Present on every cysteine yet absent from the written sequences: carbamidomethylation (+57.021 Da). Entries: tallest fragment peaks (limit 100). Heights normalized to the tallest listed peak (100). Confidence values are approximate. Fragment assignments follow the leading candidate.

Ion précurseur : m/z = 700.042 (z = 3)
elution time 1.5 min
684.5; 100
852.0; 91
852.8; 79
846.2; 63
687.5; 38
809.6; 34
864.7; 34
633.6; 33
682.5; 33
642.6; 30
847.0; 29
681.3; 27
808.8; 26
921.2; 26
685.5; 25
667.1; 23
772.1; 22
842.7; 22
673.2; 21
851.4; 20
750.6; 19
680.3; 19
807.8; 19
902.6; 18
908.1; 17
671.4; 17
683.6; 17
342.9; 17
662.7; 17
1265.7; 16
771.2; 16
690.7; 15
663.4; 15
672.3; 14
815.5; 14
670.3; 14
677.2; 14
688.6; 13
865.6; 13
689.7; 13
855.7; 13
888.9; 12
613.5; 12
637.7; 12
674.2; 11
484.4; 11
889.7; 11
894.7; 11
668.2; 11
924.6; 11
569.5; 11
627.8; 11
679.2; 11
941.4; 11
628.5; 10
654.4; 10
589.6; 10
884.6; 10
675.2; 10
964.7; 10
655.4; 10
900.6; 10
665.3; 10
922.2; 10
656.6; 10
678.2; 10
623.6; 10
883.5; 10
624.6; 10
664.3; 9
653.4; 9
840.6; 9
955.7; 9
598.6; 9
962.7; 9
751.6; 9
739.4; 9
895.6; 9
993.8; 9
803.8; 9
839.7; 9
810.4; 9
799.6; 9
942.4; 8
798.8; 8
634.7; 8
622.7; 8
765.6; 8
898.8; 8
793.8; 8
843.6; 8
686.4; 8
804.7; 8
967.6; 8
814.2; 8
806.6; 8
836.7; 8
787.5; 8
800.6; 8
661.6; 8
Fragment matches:
684.5	y6
815.5	y7 +M
902.6	y8 +S
908.1	y17++
964.7	y18++ +L
739.4	b8
967.6	b10 +LD
484.4	b10++
642.6	b13++ +TQS
962.7	b19++
814.2	y15-H2O++
633.6	b13-H2O++
685.5	y6 M+1
Plausible peptides:
1. AVLLGGDILDTQSMPVELAR 90%
PTMs: none; Chemical formula: C91H156N24O30S; Calculated monoisotopic mass: 2097.1140 Da; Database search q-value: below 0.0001; Stretches of unproven order: A1-V2, L4-I8, L9-D10, T11-Q12, P15-A19

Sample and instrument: For digestion, trypsin was used. These spectra were measured on LTQ Orbitrap Velos. Low-resolution MS/MS; allow 0.5 m/z on fragment masses.